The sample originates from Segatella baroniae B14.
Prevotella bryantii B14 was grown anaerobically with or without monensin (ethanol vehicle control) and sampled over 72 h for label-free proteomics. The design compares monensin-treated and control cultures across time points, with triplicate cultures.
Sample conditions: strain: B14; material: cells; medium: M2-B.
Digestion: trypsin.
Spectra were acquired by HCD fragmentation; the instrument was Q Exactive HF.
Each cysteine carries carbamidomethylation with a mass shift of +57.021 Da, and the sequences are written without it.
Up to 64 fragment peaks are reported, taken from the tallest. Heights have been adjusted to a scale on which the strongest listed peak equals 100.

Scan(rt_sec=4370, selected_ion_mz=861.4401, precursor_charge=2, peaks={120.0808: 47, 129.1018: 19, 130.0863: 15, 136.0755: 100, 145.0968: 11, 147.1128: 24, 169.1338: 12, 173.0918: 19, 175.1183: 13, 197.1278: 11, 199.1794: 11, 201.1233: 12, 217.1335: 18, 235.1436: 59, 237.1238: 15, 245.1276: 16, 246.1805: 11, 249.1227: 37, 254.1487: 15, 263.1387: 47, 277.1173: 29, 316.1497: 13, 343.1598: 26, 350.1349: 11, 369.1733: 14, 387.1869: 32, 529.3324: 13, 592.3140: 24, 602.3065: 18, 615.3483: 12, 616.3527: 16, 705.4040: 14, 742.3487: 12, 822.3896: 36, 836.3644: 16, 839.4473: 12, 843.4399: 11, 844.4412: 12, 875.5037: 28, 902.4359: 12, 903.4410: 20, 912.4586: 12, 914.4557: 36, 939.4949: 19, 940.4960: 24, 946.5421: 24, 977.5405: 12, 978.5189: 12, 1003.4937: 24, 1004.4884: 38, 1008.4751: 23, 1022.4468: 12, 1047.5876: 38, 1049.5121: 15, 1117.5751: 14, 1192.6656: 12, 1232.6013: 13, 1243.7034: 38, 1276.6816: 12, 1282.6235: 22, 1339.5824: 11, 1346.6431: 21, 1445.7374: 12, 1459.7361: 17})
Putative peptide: FESDPVTAGLLGGTMVK [0.99]
Modifications: none
Molecular formula: C76H124N18O25S
Share of listed intensity explained: 26%
Backbone bonds with an ion: 9 of 16
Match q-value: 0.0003
Protein's organism: Segatella baroniae
Observed mass: 1720.866 Da
Order not fixed by the main ion series: F1-E2, S3-D4, P5-V6, G9-L10, G12-M15
Marked peaks:
  120.0808 immonium F
  129.1018 y(1)-H2O
  130.0863 y(1)-NH3
  147.1128 y(1)
  246.1805 y(2)
  249.1227 a(2)
  277.1173 b(2)
  592.3140 y(6)
  705.4040 y(7)
  875.5037 y(9)
  946.5421 y(10)
  1047.5876 y(11)
  1243.7034 y(13)